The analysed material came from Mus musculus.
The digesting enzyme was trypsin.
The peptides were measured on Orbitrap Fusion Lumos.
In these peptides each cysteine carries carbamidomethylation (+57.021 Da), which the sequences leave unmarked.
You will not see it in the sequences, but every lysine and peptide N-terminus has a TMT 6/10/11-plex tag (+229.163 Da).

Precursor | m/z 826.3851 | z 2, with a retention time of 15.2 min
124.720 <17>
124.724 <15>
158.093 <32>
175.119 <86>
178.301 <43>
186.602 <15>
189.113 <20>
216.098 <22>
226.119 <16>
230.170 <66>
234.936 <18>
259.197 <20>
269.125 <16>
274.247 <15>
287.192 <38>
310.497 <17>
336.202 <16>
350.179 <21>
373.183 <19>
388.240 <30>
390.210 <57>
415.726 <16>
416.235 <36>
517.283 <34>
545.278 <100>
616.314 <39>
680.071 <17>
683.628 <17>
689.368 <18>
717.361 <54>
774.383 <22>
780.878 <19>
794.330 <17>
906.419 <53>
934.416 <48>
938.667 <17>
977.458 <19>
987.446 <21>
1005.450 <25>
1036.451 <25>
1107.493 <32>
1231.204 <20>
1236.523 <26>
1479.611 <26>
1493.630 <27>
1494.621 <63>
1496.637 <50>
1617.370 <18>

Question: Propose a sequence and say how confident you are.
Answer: GEEATGCAQESQR [0.99]

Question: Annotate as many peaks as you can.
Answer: 545.278 = b3, 175.119 = y1, 230.170 = cleaved tag, 390.210 = y3, 717.361 = b5, 906.419 = a7, 934.416 = b7, 616.314 = b4, 287.192 = b1, 416.235 = b2, 517.283 = a3, 158.093 = y1-NH3, 1107.493 = y10, 388.240 = a2, 1236.523 = y11, 1036.451 = y9, 1005.450 = b8, 216.098 = internal SQ, 774.383 = b6, 987.446 = b8-H2O, 259.197 = a1, 977.458 = a8, 373.183 = y3-NH3, 689.368 = a5

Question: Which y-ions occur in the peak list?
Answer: y1, y3, y9, y10 and y11.